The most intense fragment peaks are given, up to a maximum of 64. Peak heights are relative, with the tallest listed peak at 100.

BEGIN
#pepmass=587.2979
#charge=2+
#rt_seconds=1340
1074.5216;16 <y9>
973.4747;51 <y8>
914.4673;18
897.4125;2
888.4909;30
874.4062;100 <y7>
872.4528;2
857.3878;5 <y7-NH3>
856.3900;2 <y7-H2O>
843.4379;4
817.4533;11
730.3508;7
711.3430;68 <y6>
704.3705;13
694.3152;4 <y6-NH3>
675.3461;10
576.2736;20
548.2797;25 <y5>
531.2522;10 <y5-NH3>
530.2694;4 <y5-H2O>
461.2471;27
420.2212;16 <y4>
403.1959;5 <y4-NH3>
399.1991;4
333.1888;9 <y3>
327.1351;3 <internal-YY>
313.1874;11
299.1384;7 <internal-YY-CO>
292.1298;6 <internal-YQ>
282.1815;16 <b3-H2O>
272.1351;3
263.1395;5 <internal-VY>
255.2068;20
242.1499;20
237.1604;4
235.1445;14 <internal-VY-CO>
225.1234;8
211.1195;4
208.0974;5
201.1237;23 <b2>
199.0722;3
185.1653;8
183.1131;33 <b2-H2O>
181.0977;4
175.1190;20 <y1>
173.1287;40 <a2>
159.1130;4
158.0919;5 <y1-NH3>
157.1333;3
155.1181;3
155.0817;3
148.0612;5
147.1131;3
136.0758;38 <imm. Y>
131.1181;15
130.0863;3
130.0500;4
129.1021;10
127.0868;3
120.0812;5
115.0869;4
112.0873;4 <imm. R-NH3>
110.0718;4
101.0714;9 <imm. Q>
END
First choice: VTVYYQSGTR [very high, 99%]
PTMs: none; Calculated monoisotopic mass: 1172.5826 Da; Error: -1.1 ppm; Intensity explained: 64%; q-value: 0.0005; Organism: Mus musculus; Precursor neutral mass: 1172.581 Da; Order not shown by the fragments: G8-T9

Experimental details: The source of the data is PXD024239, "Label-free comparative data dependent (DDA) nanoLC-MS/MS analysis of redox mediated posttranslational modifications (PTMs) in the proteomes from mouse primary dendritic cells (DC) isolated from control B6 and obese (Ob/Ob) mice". Organism: Mus musculus. For digestion, trypsin was used. Measurements were performed with Q Exactive HF as the instrument.